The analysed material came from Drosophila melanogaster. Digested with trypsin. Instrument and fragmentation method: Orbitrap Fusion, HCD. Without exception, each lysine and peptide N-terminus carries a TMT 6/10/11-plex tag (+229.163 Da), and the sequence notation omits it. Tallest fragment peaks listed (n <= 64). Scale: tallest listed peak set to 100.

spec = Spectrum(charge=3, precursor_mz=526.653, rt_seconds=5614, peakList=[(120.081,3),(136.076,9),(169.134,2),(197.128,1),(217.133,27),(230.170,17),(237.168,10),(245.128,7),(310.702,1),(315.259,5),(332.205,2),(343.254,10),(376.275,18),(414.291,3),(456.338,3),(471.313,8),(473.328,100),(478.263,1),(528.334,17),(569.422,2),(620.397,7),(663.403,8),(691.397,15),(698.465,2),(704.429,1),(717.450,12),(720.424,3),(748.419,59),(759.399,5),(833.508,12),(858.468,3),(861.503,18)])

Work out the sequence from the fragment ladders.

Precursor m/z 526.653, charge 3+, neutral mass 1576.937 Da.

y series, C-terminal end first, starting from the mass of water plus a proton (19.018):
y1 376.275: +357.257 = K(+229.16)
y2 473.328: +97.053 = P
y3 620.397: +147.069 = F
y4 717.450: +97.053 = P
MH+ minus the last y ion: 860.49 = residues left unassigned

Series: b; read from: N-terminus; start: a proton (1.007):
b1 343.254: +342.247 = L/I with the terminal +229.16
b2 471.313: +128.059 = Q
b3 528.334: +57.021 = G
b4 691.397: +163.063 = Y
b5 748.419: +57.022 = G
b6 861.503: +113.084 = L/I

The match is IQGYGLPFPK (calculated mass 1576.938 Da). Note that the steps do not separate L from I.

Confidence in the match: 99%
Annotation: 473.328 [y2]; 748.419 [b5]; 217.133 [internal PF-CO]; 861.503 [b6]; 376.275 [y1]; 528.334 [b3]; 230.170 [cleaved tag]; 691.397 [b4]; 717.450 [y4]; 833.508 [a6]; 237.168 [y2^2]; 343.254 [b1]; 136.076 [immonium Y]; 471.313 [b2]; 663.403 [a4]; 620.397 [y3]; 245.128 [internal PF]; 315.259 [a1]; 120.081 [immonium F]; 720.424 [a5]; 310.702 [y3^2]